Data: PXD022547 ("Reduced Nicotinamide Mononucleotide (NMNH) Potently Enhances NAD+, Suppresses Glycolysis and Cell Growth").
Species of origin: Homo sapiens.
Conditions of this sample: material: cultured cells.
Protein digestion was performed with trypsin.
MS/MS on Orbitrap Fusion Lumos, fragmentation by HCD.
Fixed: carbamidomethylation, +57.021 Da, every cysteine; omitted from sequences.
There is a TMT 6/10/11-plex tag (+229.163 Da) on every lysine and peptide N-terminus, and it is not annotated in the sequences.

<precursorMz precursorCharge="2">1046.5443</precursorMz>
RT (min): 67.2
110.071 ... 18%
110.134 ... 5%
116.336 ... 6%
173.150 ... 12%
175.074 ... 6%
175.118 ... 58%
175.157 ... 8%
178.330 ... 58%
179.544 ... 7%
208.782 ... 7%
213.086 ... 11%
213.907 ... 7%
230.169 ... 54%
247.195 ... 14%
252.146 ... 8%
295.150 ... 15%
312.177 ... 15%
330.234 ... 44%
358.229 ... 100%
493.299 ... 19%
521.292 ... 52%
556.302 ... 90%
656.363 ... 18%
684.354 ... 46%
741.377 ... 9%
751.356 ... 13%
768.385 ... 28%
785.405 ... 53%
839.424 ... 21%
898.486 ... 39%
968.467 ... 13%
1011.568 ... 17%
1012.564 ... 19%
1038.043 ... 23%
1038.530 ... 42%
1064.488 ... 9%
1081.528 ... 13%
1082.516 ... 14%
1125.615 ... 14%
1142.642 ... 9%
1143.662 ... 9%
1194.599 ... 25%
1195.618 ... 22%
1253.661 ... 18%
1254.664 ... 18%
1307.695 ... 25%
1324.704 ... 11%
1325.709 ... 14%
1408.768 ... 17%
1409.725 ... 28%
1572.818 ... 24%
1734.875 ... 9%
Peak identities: 175.118 -> y1, 312.177 -> y2, 556.302 -> y4, 768.385 -> y6, 839.424 -> y7, 1081.528 -> y9, 1194.599 -> y10, 1307.695 -> y11, 1734.875 -> y14, 358.229 -> b1, 521.292 -> b2, 684.354 -> b3, 785.405 -> b4, 898.486 -> b5, 1011.568 -> b6, 1125.615 -> b7, 1253.661 -> b8, 1324.704 -> b9, 295.150 -> y2-NH3, 751.356 -> y6-NH3, 1064.488 -> y9-NH3, 330.234 -> a1, 493.299 -> a2, 656.363 -> a3, 1038.043 -> precursor-NH3(2+), 213.086 -> internal PD, 110.071 -> imm. H, 230.169 -> whole tag, 1012.564 -> b6 13C, 1254.664 -> b8 13C, 1325.709 -> b9 13C
Ranking:
1. QYYTLLNQAPDMLHR	99%
PTMs: only the fixed ones
Theoretical neutral mass: 2091.0774 Da
Precursor mass error: -1.6 ppm
Explained intensity: 74%